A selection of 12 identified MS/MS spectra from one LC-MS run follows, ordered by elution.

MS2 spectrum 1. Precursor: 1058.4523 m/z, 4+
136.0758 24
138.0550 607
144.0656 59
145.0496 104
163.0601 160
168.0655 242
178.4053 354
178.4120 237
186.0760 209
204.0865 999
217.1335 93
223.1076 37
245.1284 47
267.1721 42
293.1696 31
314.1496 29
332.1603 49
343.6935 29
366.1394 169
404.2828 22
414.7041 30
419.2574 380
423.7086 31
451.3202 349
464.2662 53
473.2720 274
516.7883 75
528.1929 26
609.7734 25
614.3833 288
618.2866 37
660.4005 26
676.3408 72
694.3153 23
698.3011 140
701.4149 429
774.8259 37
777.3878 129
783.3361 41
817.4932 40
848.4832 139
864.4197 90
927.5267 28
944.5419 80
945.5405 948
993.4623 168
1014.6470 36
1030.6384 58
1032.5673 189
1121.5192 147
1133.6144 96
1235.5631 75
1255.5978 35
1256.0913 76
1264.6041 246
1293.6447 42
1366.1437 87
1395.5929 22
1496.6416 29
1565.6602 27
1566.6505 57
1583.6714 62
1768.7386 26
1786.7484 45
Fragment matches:
  136.0758 Imm-Y
  138.0550 HexNAc fragment oxonium
  144.0656 HexNAc fragment oxonium
  168.0655 HexNAc-2H2O oxonium
  186.0760 HexNAc-H2O oxonium
  204.0865 HexNAc oxonium
  217.1335 internal-PF-CO
  245.1284 internal-PF
  314.1496 internal-SPF-H2O
  332.1603 internal-SPF
  366.1394 HexHexNAc oxonium
  419.2574 b1
  451.3202 y1
  464.2662 y5-H2O^2+
  473.2720 y5^2+
  516.7883 y6^2+
  528.1929 Hex2HexNAc oxonium
  614.3833 y2
  676.3408 b3
  701.4149 y3
  777.3878 b4
  848.4832 y4
  864.4197 b5
  927.5267 y5-H2O
  945.5405 y5
  993.4623 b6
  1032.5673 y6
  1121.5192 b7
  1133.6144 y7
  1235.5631 b8
  1264.6041 Y0^2+
  1293.6447 y8
  1366.1437 Y1^2+
  1395.5929 b9
  1496.6416 b10
  1565.6602 b11-H2O
  1566.6505 b11-NH3
  1583.6714 b11
Leading candidate: (+304.21)-NPC(+57.02)TSEQN(+1702.58)C(+57.02)TSPFSYK(+304.21)
Estimated confidence: high
Next best: n/a
Precursor mass error: +0.4 ppm; Bond coverage: 14 of 15; Residues whose order the peaks leave open: P2-C3

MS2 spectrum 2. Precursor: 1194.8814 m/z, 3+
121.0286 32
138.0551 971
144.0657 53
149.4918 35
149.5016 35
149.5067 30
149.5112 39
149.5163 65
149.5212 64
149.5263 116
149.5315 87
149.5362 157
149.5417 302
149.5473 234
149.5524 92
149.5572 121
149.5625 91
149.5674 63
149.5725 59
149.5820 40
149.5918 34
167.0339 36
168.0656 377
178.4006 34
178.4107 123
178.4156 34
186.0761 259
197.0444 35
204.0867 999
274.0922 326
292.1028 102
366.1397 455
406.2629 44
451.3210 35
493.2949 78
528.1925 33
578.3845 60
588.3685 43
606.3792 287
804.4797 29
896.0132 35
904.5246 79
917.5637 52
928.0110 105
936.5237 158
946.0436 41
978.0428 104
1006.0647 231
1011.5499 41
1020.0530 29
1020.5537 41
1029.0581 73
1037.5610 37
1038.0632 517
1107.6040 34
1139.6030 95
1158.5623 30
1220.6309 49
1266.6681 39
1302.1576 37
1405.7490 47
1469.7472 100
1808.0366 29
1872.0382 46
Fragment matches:
  138.0551 HexNAc fragment oxonium
  144.0657 HexNAc fragment oxonium
  168.0656 HexNAc-2H2O oxonium
  186.0761 HexNAc-H2O oxonium
  204.0867 HexNAc oxonium
  274.0922 NeuAc-H2O oxonium
  292.1028 NeuAc oxonium
  366.1397 HexHexNAc oxonium
  406.2629 b1
  451.3210 y1
  493.2949 b2
  528.1925 Hex2HexNAc oxonium
  578.3845 a3
  588.3685 b3-H2O
  606.3792 b3
  804.4797 b5
  917.5637 b6
  936.5237 Y0^2+
  1038.0632 Y1^2+
  1139.6030 Y2^2+
  1220.6309 Y3^2+
  1266.6681 y8
  1872.0382 Y0
Leading candidate: (+304.21)-TSIPTINM(+15.99)EN(+1710.60)K(+304.21)
Estimated confidence: high
Next best: n/a
Precursor mass error: -2.0 ppm; Bond coverage: 6 of 10; Residues whose order the peaks leave open: P4-T5, N7-N10

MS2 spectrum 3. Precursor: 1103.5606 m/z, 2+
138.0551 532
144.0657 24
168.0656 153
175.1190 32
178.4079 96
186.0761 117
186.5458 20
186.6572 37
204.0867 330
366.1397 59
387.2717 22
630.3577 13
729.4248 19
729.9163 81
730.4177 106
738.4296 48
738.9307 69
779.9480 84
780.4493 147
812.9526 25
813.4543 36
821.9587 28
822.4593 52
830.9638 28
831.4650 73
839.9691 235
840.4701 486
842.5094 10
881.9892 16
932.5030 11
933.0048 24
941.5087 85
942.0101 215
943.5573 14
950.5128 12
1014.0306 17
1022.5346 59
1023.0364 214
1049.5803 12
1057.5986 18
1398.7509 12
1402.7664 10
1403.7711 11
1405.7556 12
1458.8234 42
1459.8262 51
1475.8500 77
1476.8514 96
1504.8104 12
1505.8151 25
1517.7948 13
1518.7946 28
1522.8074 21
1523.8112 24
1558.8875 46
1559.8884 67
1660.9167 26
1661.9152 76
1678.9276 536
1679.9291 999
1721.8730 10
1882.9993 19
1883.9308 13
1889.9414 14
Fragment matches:
  138.0551 HexNAc fragment oxonium
  144.0657 HexNAc fragment oxonium
  168.0656 HexNAc-2H2O oxonium
  175.1190 y1
  186.0761 HexNAc-H2O oxonium
  204.0867 HexNAc oxonium
  366.1397 HexHexNAc oxonium
  387.2717 y3
  630.3577 y5
  729.4248 y6
  738.4296 Y0^2+
  738.9307 Y0^2+ isotope
  839.9691 Y1^2+
  842.5094 y7
  941.5087 Y2^2+
  943.5573 y8
  1022.5346 Y3^2+
  1057.5986 y9
  1475.8500 Y0
  1476.8514 Y0 isotope
  1678.9276 Y1
  1679.9291 Y1 isotope
Leading candidate: (+304.21)-N(+730.26)NTIVNELVR
Estimated confidence: high
Next best: n/a
Precursor mass error: -0.3 ppm; Bond coverage: 7 of 9; Residues whose order the peaks leave open: N6-E7, L8-V9

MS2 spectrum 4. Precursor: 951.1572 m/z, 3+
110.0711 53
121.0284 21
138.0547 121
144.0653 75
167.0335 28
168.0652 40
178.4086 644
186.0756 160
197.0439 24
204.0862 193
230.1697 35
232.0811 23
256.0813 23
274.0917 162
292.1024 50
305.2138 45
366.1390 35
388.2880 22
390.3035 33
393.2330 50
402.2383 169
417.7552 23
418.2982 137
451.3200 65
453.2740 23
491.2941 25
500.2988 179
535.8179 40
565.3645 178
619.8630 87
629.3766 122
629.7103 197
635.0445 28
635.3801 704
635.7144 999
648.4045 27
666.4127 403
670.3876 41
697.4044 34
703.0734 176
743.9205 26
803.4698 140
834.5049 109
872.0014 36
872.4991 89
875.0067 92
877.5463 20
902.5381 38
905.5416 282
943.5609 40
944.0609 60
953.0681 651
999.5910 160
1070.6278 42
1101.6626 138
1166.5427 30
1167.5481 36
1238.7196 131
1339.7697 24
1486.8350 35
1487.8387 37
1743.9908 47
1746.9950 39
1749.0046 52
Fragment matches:
  110.0711 Imm-H
  138.0547 HexNAc fragment oxonium
  144.0653 HexNAc fragment oxonium
  168.0652 HexNAc-2H2O oxonium
  186.0756 HexNAc-H2O oxonium
  204.0862 HexNAc oxonium
  274.0917 NeuAc-H2O oxonium
  292.1024 NeuAc oxonium
  305.2138 cleaved tag
  366.1390 HexHexNAc oxonium
  390.3035 a1
  393.2330 y4-H2O^2+
  402.2383 y4^2+
  418.2982 b1
  451.3200 y1
  491.2941 y6-H2O^2+
  500.2988 y6^2+
  535.8179 y7^2+
  565.3645 b2
  619.8630 b9^2+
  635.3801 Y0^3+
  635.7144 Y0^3+ isotope
  648.4045 b3-H2O
  666.4127 b3
  670.3876 b10^2+
  703.0734 Y1^3+
  743.9205 y11^2+
  803.4698 y4
  834.5049 b5
  877.5463 a6
  902.5381 y5
  905.5416 b6
  999.5910 y6
  1070.6278 y7
  1101.6626 b8
  1238.7196 b9
  1339.7697 b10
  1486.8350 y11
  1487.8387 y11 isotope
Leading candidate: (+304.21)-IFTPAAPVHTNK(+304.21) + O-linked sugar of composition HexNAc1Hex1NeuAc2 (+947.323 Da) (site open)
Estimated confidence: high
Next best: n/a

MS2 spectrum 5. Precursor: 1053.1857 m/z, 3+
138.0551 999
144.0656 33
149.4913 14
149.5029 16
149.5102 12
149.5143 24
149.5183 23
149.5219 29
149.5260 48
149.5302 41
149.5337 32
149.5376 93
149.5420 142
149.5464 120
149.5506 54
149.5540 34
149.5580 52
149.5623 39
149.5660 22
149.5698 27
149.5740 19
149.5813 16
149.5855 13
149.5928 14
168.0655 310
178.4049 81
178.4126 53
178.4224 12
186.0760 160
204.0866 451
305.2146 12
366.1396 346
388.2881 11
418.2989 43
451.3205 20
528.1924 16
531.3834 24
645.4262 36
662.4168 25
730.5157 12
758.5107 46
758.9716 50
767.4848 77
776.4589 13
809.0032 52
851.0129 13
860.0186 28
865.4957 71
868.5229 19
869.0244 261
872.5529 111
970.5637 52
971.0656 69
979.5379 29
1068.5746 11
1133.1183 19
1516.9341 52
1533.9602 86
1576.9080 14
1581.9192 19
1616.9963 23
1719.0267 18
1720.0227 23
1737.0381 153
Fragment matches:
  138.0551 HexNAc fragment oxonium
  144.0656 HexNAc fragment oxonium
  168.0655 HexNAc-2H2O oxonium
  186.0760 HexNAc-H2O oxonium
  204.0866 HexNAc oxonium
  305.2146 cleaved tag
  366.1396 HexHexNAc oxonium
  418.2989 b1
  451.3205 y1
  528.1924 Hex2HexNAc oxonium
  531.3834 b2
  645.4262 b3
  662.4168 y3
  730.5157 a4
  758.5107 b4
  767.4848 Y0^2+
  776.4589 y4
  869.0244 Y1^2+
  872.5529 b5
  970.5637 Y2^2+
  971.0656 Y2^2+ isotope
  1533.9602 Y0
  1737.0381 Y1
Leading candidate: (+304.21)-LLNINPN(+1622.58)K(+304.21) with an M+1 precursor
Estimated confidence: high
Next best: n/a
Bond coverage: 6 of 7; Residues whose order the peaks leave open: P6-N7

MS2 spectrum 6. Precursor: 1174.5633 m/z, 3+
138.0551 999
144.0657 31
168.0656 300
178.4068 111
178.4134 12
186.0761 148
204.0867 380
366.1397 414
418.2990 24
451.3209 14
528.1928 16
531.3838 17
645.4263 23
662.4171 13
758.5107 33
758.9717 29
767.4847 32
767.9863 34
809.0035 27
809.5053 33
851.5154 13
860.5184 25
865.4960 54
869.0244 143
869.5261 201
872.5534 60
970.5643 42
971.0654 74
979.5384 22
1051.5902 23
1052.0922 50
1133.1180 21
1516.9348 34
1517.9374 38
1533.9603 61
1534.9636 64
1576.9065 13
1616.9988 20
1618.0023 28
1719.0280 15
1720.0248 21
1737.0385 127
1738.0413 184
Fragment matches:
  138.0551 HexNAc fragment oxonium
  144.0657 HexNAc fragment oxonium
  168.0656 HexNAc-2H2O oxonium
  186.0761 HexNAc-H2O oxonium
  204.0867 HexNAc oxonium
  366.1397 HexHexNAc oxonium
  418.2990 b1
  451.3209 y1
  528.1928 Hex2HexNAc oxonium
  531.3838 b2
  645.4263 b3
  662.4171 y3
  758.5107 b4
  767.4847 Y0^2+
  767.9863 Y0^2+ isotope
  869.0244 Y1^2+
  869.5261 Y1^2+ isotope
  872.5534 b5
  970.5643 Y2^2+
  971.0654 Y2^2+ isotope
  1051.5902 Y3^2+
  1052.0922 Y3^2+ isotope
  1533.9603 Y0
  1534.9636 Y0 isotope
  1737.0385 Y1
  1738.0413 Y1 isotope
Leading candidate: (+304.21)-LLNINPN(+1987.71)K(+304.21)
Estimated confidence: high
Next best: n/a
Precursor mass error: +0.2 ppm; Bond coverage: 6 of 7; Residues whose order the peaks leave open: P6-N7

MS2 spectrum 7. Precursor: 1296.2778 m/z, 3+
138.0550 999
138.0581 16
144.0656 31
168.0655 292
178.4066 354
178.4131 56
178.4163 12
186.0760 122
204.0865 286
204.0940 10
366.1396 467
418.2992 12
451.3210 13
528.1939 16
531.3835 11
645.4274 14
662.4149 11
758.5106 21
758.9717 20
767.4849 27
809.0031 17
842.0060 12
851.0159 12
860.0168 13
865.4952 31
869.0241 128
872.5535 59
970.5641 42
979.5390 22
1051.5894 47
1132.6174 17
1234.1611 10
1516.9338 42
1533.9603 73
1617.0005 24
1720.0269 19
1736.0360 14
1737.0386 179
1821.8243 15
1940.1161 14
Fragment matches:
  138.0550 HexNAc fragment oxonium
  144.0656 HexNAc fragment oxonium
  168.0655 HexNAc-2H2O oxonium
  186.0760 HexNAc-H2O oxonium
  204.0865 HexNAc oxonium
  366.1396 HexHexNAc oxonium
  418.2992 b1
  451.3210 y1
  528.1939 Hex2HexNAc oxonium
  531.3835 b2
  645.4274 b3
  662.4149 y3
  758.5106 b4
  767.4849 Y0^2+
  869.0241 Y1^2+
  872.5535 b5
  970.5641 Y2^2+
  1051.5894 Y3^2+
  1132.6174 Y4^2+
  1533.9603 Y0
  1737.0386 Y1
  1940.1161 Y2
Leading candidate: (+304.21)-LLNINPN(+2352.85)K(+304.21)
Estimated confidence: high
Next best: n/a
Precursor mass error: +3.1 ppm; Bond coverage: 6 of 7; Residues whose order the peaks leave open: P6-N7

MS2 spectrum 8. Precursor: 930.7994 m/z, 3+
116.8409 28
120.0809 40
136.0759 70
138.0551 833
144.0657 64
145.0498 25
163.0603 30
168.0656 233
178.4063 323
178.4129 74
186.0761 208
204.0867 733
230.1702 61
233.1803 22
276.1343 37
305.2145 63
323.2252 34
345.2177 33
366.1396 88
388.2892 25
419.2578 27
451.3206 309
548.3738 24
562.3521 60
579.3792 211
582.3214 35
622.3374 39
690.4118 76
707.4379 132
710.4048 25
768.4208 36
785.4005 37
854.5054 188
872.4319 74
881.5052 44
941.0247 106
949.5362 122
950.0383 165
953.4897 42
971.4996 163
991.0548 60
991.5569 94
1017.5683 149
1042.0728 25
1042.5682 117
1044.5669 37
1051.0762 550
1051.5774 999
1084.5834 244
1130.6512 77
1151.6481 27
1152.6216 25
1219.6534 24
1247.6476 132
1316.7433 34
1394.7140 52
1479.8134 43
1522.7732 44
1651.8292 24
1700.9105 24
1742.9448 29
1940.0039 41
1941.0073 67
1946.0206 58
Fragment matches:
  120.0809 Imm-F
  136.0759 Imm-Y
  138.0551 HexNAc fragment oxonium
  144.0657 HexNAc fragment oxonium
  168.0656 HexNAc-2H2O oxonium
  186.0761 HexNAc-H2O oxonium
  204.0867 HexNAc oxonium
  276.1343 internal-FQ
  305.2145 cleaved tag
  366.1396 HexHexNAc oxonium
  419.2578 b1
  451.3206 y1
  562.3521 y2-NH3
  579.3792 y2
  582.3214 b2
  690.4118 y3-NH3
  707.4379 y3
  768.4208 b4
  854.5054 y4
  881.5052 b5
  949.5362 Y0^2+
  950.0383 Y0^2+ isotope
  1017.5683 y5
  1044.5669 b6
  1051.0762 Y1^2+
  1051.5774 Y1^2+ isotope
  1130.6512 y6
  1152.6216 Y2^2+
  1316.7433 y8
  1479.8134 y9
Leading candidate: (+304.21)-N(+892.32)YSVLYFQQK(+304.21)
Estimated confidence: high
Next best: n/a
Precursor mass error: -0.1 ppm; Bond coverage: 8 of 9; Residues whose order the peaks leave open: S3-V4

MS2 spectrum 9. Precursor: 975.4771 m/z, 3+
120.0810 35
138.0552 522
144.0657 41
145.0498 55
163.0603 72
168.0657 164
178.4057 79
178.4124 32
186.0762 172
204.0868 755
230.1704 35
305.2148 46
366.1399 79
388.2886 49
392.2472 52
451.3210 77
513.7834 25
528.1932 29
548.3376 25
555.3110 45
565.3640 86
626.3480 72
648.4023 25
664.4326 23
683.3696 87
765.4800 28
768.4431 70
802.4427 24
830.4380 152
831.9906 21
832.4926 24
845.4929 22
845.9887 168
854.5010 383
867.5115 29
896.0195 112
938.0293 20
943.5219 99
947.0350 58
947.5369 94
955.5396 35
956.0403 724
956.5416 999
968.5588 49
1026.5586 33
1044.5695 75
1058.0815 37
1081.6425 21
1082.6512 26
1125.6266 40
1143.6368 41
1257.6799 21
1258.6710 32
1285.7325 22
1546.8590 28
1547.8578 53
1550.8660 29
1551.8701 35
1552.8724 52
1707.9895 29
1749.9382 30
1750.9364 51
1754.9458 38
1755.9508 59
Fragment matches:
  120.0810 Imm-F
  138.0552 HexNAc fragment oxonium
  144.0657 HexNAc fragment oxonium
  168.0657 HexNAc-2H2O oxonium
  186.0762 HexNAc-H2O oxonium
  204.0868 HexNAc oxonium
  305.2148 cleaved tag
  366.1399 HexHexNAc oxonium
  392.2472 b1
  451.3210 y1
  528.1932 Hex2HexNAc oxonium
  548.3376 y2-NH3
  555.3110 b2
  565.3640 y2
  626.3480 b3
  664.4326 y3
  683.3696 b4
  765.4800 y4
  802.4427 a5
  830.4380 b5
  854.5010 Y0^2+
  943.5219 b6
  956.0403 Y1^2+
  956.5416 Y1^2+ isotope
  1026.5586 b7-H2O
  1044.5695 b7
  1082.6512 y7
  1125.6266 b8-H2O
  1143.6368 b8
  1257.6799 b9
  1707.9895 Y0
Leading candidate: (+304.21)-SYAGFLTVN(+1216.42)K(+304.21)
Estimated confidence: high
Next best: n/a
Precursor mass error: +0.5 ppm; Bond coverage: 9 of 9; Residues whose order the peaks leave open: none

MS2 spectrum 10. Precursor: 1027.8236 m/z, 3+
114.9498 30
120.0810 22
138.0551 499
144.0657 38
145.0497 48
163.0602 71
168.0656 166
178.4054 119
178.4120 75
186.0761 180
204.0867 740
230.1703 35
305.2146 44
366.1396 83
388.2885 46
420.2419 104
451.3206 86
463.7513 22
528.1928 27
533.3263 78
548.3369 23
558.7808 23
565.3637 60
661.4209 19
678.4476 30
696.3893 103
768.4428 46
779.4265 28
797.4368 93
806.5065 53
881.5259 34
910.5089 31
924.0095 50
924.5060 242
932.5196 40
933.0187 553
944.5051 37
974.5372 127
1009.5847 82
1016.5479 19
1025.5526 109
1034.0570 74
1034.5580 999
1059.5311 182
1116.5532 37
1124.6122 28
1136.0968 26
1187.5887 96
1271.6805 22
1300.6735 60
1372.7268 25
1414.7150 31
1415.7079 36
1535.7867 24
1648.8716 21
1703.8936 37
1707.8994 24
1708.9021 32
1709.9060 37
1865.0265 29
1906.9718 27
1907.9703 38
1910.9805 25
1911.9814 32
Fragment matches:
  120.0810 Imm-F
  138.0551 HexNAc fragment oxonium
  144.0657 HexNAc fragment oxonium
  168.0656 HexNAc-2H2O oxonium
  186.0761 HexNAc-H2O oxonium
  204.0867 HexNAc oxonium
  305.2146 cleaved tag
  366.1396 HexHexNAc oxonium
  420.2419 b1
  451.3206 y1
  528.1928 Hex2HexNAc oxonium
  533.3263 b2
  548.3369 y2-NH3
  565.3637 y2
  661.4209 y3-NH3
  678.4476 y3
  696.3893 b3
  779.4265 b4-H2O
  797.4368 b4
  806.5065 y5
  933.0187 Y0^2+
  944.5051 b5
  1034.5580 Y1^2+
  1059.5311 b6
  1116.5532 b7
  1136.0968 Y2^2+
  1187.5887 b8
  1300.6735 b9
  1414.7150 b10
  1415.7079 b10 isotope
  1865.0265 Y0
Leading candidate: (+304.21)-DIYTFDGALN(+1216.42)K(+304.21)
Estimated confidence: high
Next best: n/a
Precursor mass error: +1.1 ppm; Bond coverage: 10 of 10; Residues whose order the peaks leave open: none

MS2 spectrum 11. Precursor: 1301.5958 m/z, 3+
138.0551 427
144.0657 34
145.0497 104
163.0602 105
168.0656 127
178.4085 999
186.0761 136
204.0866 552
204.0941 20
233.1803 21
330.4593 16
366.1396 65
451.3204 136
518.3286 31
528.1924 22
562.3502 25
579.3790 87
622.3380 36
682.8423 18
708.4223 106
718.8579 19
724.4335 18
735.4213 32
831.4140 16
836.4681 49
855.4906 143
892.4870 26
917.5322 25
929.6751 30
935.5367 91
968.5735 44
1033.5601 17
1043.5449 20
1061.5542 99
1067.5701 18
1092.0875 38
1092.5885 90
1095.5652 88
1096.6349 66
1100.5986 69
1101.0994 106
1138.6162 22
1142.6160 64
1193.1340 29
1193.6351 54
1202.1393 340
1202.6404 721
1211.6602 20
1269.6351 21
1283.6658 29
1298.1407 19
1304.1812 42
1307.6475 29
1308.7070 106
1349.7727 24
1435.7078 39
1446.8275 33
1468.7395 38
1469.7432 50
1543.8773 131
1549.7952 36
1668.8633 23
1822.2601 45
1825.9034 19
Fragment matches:
  138.0551 HexNAc fragment oxonium
  144.0657 HexNAc fragment oxonium
  168.0656 HexNAc-2H2O oxonium
  186.0761 HexNAc-H2O oxonium
  204.0866 HexNAc oxonium
  366.1396 HexHexNAc oxonium
  451.3204 y1
  528.1924 Hex2HexNAc oxonium
  562.3502 y2-NH3
  579.3790 y2
  708.4223 y3
  855.4906 y4
  892.4870 b5
  968.5735 y5
  1096.6349 y7
  1100.5986 Y0^2+
  1101.0994 Y0^2+ isotope
  1202.1393 Y1^2+
  1202.6404 Y1^2+ isotope
  1211.6602 y8
  1308.7070 y9
  1468.7395 y10
  1469.7432 y10 isotope
  1549.7952 y11-H2O
  1668.8633 y12
Leading candidate: (+304.21)-N(+1702.58)LTVC(+57.02)PDGALFEQK(+304.21)
Estimated confidence: high
Next best: n/a
Precursor mass error: -0.3 ppm; Bond coverage: 10 of 13; Residues whose order the peaks leave open: N1-L2, T3-V4, G8-A9

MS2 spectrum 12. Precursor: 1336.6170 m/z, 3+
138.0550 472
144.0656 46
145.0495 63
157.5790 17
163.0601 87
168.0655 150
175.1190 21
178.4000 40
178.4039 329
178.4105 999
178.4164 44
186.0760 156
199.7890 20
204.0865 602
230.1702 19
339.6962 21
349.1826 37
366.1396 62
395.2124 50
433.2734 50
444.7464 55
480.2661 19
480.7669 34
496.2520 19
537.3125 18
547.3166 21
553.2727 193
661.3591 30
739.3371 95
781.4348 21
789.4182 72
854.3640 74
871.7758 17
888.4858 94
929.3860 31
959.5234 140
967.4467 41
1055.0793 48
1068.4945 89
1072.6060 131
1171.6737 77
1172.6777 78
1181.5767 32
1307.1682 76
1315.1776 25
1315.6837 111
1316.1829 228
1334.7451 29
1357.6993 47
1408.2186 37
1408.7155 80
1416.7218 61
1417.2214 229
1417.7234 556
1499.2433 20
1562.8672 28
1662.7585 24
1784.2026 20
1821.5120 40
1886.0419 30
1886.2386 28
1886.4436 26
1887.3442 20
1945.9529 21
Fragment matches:
  138.0550 HexNAc fragment oxonium
  144.0656 HexNAc fragment oxonium
  168.0655 HexNAc-2H2O oxonium
  175.1190 y1
  186.0760 HexNAc-H2O oxonium
  204.0865 HexNAc oxonium
  349.1826 y3
  366.1396 HexHexNAc oxonium
  433.2734 b1
  496.2520 y4
  547.3166 b2
  553.2727 y5
  661.3591 b3
  739.3371 y7
  789.4182 b4
  854.3640 y8
  888.4858 b5
  959.5234 b6
  967.4467 y9
  1068.4945 y10
  1072.6060 b7
  1171.6737 b8
  1172.6777 b8 isotope
  1181.5767 y11
  1315.1776 Y0^2+
  1334.7451 b9
  1416.7218 Y1^2+
Leading candidate: (+304.21)-QNNQVAIVYN(+1378.48)ITLDADGFSSR
Estimated confidence: high
Next best: n/a
Precursor mass error: +1.7 ppm; Bond coverage: 18 of 20; Residues whose order the peaks leave open: A15-D16

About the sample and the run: Sample origin: Homo sapiens. Experimental condition: strain: HCT116; material: cell lysate; extract: soluble fraction after 48-58 °C heat gradient; multiplexed treatments: water control, O-acetyl-ADP-ribose, ADP-ribose, nicotinamide, NAD, AMP (1 mM each). The peptides come from proteins digested with trypsin. MS2 spectra: HCD, acquired on Orbitrap Fusion Lumos.